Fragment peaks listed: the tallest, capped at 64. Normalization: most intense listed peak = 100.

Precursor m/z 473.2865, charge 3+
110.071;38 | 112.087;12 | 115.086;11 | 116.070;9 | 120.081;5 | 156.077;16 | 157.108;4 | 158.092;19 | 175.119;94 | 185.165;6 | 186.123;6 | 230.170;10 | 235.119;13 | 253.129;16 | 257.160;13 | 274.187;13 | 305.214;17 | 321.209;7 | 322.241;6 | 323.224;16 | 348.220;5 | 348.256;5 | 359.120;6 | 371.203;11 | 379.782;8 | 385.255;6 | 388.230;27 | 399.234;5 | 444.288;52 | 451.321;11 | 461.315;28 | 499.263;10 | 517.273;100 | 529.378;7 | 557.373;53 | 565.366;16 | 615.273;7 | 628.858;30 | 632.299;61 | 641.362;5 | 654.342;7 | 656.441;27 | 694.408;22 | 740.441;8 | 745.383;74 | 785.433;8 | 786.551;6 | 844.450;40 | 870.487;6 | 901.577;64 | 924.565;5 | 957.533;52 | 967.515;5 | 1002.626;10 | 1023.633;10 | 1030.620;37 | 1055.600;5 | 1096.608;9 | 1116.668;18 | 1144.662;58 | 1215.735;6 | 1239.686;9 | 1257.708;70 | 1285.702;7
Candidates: {"(tmtpro)-RLVLDENVR": "99%"}
Mods: a TMTpro tag on the N-terminus | Chemical formula: C55[13C]7H109N17[15N]2O18 | Calculated mass: 1416.8374 Da | Error: +0.2 ppm | Matched intensity: 64% | Bond coverage: 8 of 8 | Source protein: Phosphatidylglycerophosphatase and protein-tyrosine phosphatase 1 (Ptpmt1, Q66GT5) | Position in protein: 58-66 | Neutral mass: 1416.838 Da | Order not fixed by the main ion series: none
Marked peaks:
517.273	y4
175.119	y1
745.383	y6
901.577	b5
632.299	y5
1144.662	b7
557.373	b2-NH3
957.533	y8
844.450	y7
1030.620	b6
461.315	b1
388.230	y3
656.441	b3-NH3
158.092	y1-NH3
1116.668	a7
305.214	whole tag
274.187	y2
257.160	y2-NH3
112.087	imm(R-NH3)
371.203	y3-NH3
499.263	y4-H2O
1002.626	a6
615.273	y5-NH3
359.120	DEN internal
786.551	b4
157.108	y1-H2O

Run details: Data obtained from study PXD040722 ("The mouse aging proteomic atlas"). The sample is from Mus musculus. Experimental condition: strain: C57BL/6J; genotype: wild type; mixed in run: ages 6, 15, 24 and 30 months. The peptides come from proteins digested with trypsin. Acquisition instrument: Orbitrap Fusion Lumos.